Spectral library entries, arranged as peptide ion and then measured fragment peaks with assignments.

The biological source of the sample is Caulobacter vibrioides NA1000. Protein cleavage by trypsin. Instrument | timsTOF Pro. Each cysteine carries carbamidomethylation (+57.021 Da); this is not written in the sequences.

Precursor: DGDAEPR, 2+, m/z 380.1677
192.0341 [238], 235.1224 [125], 237.5887 [196], 252.0073 [137], 258.1658 [144]
260.7805 [80], 265.1666 [151], 272.1720 [523] y2, 272.9461 [38], 276.0973 [139]
284.1197 [137], 310.1050 [120], 323.0998 [111], 335.1483 [127], 353.1821 [111]
356.1883 [80], 359.1143 [160], 369.2135 [54], 372.2260 [125], 382.2001 [127]
382.2155 [125], 385.0412 [66], 388.0893 [144], 388.1081 [61], 401.2137 [35] y3
403.2718 [104], 417.1205 [80], 428.2320 [104], 428.2484 [80], 430.2563 [127]
436.2322 [80], 453.1220 [73], 472.2516 [1000] y4, 472.2682 [125], 483.2579 [116]
485.2756 [125], 500.2964 [64], 503.2833 [101], 510.3063 [85], 538.4623 [31]
542.3608 [106], 569.2619 [78] y5-H2O, 570.2711 [90], 588.2719 [101], 597.2629 [160]
602.3513 [97], 618.6280 [38], 631.3837 [97], 644.3026 [193] y6, 645.4278 [31]
654.2726 [68]
Reliability: very strong, 99%

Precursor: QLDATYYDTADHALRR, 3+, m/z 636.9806
208.1434 [50], 280.0981 [53], 339.1646 [96] b3-H2O, 340.1445 [154], 340.1524 [164] b3-NH3
362.1336 [67], 410.2011 [66] b4-H2O, 411.1828 [96] b4-NH3, 424.1944 [53], 461.7621 [67]
472.2338 [51], 484.2534 [70], 492.0985 [68], 494.2254 [111], 494.2438 [50]
494.5853 [52], 506.7531 [64], 512.2350 [62] b5-NH3, 515.3304 [52], 528.2988 [64]
539.2858 [54], 546.2883 [50], 550.6348 [64], 556.3225 [134], 565.1434 [67]
596.7057 [51], 599.7346 [63], 608.1797 [57], 609.3017 [308] y10++, 628.2495 [88]
631.3062 [404] precursor-NH3+++, 631.8255 [50], 635.3652 [73] y5-NH3, 639.3551 [91], 652.4001 [335] y5
657.2876 [64], 702.8381 [53], 728.4056 [56], 733.8539 [60], 740.3965 [75]
770.4239 [57], 776.8759 [160] y13++, 825.4552 [1000], 827.2689 [60], 882.4838 [64]
926.5005 [327], 926.5098 [467], 939.5177 [227] y8, 946.9200 [70], 1016.3954 [76]
1025.5629 [89], 1025.5903 [68], 1054.5385 [180] y9, 1064.5808 [53], 1083.6143 [63]
1139.6102 [205], 1217.6124 [283] y10, 1274.5073 [436], 1295.6978 [135], 1380.6669 [565] y11
1481.7212 [371] y12, 1667.7756 [838] y14, 1872.9027 [236], 1890.9100 [751]
Reliability: very strong, 99%

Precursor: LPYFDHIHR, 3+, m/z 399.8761
226.1166 [117], 234.1328 [140], 249.1471 [103], 251.1458 [109], 253.8761 [95]
259.1458 [211], 262.6429 [168], 264.1490 [180], 275.0930 [107], 278.1139 [113]
279.1263 [128], 281.0822 [107], 281.6635 [348] y4++, 286.1145 [208], 294.0520 [158]
295.1338 [164], 295.1519 [285] y2-NH3, 312.1721 [231] y2, 313.1578 [128], 330.1890 [117]
333.2203 [115], 339.1785 [146] y5++, 346.1699 [130], 349.2173 [125], 358.1786 [99]
370.6847 [138], 382.1534 [239], 391.7010 [158], 396.2019 [109], 407.2025 [123]
409.2118 [138], 412.7110 [174] y6++, 425.2585 [261] y3, 425.2747 [144], 426.2680 [97]
440.2103 [109], 467.2057 [105], 476.2722 [109], 485.2094 [119], 487.2836 [97]
491.2277 [101], 494.2403 [148] y7++, 495.2864 [93], 526.2515 [194], 545.2165 [150]
561.2988 [119], 562.3205 [1000] y4, 600.3126 [93], 601.3063 [111], 606.3027 [103]
608.2812 [101], 616.3378 [140], 623.3359 [117], 629.0422 [130], 631.3519 [99]
648.3180 [200], 668.3138 [97], 677.3503 [804] y5, 746.3820 [109], 808.4186 [113]
813.3565 [128], 824.4148 [658] y6, 928.4496 [95], 987.4932 [322] y7
Reliability: very strong, 99%